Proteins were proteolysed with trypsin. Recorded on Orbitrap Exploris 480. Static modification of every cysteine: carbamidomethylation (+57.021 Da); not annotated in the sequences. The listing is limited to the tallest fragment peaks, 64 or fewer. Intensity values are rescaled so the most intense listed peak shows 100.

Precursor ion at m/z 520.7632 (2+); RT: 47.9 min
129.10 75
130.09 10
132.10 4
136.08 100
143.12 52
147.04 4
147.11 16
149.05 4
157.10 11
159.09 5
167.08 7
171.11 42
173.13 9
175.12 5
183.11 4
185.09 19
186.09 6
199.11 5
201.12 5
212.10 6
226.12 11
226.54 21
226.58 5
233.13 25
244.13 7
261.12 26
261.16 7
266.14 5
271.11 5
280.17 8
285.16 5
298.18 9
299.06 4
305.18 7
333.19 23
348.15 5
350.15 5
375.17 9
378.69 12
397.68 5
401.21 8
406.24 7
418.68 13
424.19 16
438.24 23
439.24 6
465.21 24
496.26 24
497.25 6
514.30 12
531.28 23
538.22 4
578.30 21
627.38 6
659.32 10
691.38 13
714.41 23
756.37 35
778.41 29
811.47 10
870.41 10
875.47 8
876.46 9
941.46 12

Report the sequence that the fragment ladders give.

Precursor: m/z 520.7632; charge: 2+; neutral mass: 1039.512 Da.

y series | from C-terminus | start H2O + H+ (19.018):
y1 147.11: +128.09 = K
y2 333.19: +186.08 = W
y3 496.26: +163.07 = Y
y4 659.32: +163.06 = Y
y5 756.37: +97.05 = P
y6 870.41: +114.04 = N
y7 941.46: +71.05 = A
Last y ion to whole peptide (MH+): 99.06 = V

From the N-terminus, the b series, with one proton (1.007) as its origin:
b2 171.11: +170.10 = a gap that may be A + V, or G + L/I (this step gives no order)
b3 285.16: +114.05 = N

The matched sequence, VANPYYWK, has a theoretical mass of 1039.513 Da.

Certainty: 99%
Peak assignments: y1-H2O (129.10); y1-NH3 (130.09); imm(Y) (136.08); a2 (143.12); y1 (147.11); imm(W) (159.09); b2 (171.11); b3 (285.16); y2 (333.19); NPY internal (375.17); y5²⁺ (378.69); PYY internal (424.19); y3 (496.26); y4 (659.32); y5 (756.37); y6 (870.41); y7 (941.46)